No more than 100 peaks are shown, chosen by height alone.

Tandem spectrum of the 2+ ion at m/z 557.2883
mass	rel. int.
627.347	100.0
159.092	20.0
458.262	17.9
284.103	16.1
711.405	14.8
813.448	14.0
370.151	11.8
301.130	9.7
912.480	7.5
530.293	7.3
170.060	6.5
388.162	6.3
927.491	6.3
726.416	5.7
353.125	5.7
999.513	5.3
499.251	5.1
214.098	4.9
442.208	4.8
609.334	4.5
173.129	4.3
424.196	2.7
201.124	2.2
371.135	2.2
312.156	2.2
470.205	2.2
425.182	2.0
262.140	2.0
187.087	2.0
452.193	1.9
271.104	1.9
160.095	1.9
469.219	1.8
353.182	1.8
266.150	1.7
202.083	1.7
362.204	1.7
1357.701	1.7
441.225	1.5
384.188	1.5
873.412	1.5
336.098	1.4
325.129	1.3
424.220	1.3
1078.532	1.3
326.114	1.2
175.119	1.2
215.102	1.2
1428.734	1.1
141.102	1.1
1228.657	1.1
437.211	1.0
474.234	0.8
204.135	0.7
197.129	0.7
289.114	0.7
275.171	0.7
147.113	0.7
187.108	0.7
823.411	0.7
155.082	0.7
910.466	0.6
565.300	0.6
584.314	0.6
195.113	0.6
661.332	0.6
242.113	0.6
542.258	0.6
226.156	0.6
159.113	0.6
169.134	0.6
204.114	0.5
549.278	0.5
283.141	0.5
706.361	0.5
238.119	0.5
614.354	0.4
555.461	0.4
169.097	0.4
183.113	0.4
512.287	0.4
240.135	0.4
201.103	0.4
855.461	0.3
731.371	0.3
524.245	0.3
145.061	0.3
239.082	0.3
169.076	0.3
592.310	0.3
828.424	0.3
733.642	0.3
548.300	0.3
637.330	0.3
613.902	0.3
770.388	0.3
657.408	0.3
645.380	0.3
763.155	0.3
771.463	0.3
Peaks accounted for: y7 627.347, immonium W 159.092, b2-NH3 284.103, y9 813.448, b3-H2O 370.151, b2 301.130, y6 530.293, b3 388.162, y10 927.491, y8 726.416, y7-H2O 609.334, b3-NH3 371.135, b4-NH3 470.205, immonium W isotope 160.095, b4-H2O 469.219, internal PPAS 353.182, internal PPA 266.150, internal NS 202.083, y4 362.204, internal PASAG 384.188, internal PPASA 424.220, internal PA-CO 141.102, y2 204.135, internal VP 197.129, y3 275.171, y1 147.113, y2-NH3 187.108, y10-NH3 910.466, internal PP 195.113, internal VP-CO 169.134, internal PA 169.097, y6-H2O 512.287
Shortlist:
  WNSVPPASAGK | 0.99
Modifications: none
Mass error: +0.5 ppm
Explained intensity: 64%
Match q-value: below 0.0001
Protein: Protein LYRIC (Mtdh, Q80WJ7)
Position in protein: 301-311

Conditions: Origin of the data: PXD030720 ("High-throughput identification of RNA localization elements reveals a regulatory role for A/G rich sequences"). Source organism: Mus musculus. Conditions of this sample: material: RNA pull-down eluate from differentiated neuronal cell lysate; extract: desthiobiotinylated RNA affinity purification. Enzyme: trypsin. The mass spectrometer was Q Exactive HF. These are deconvoluted peaks, so an ion of higher charge, the precursor included, can appear at its 1+ m/z.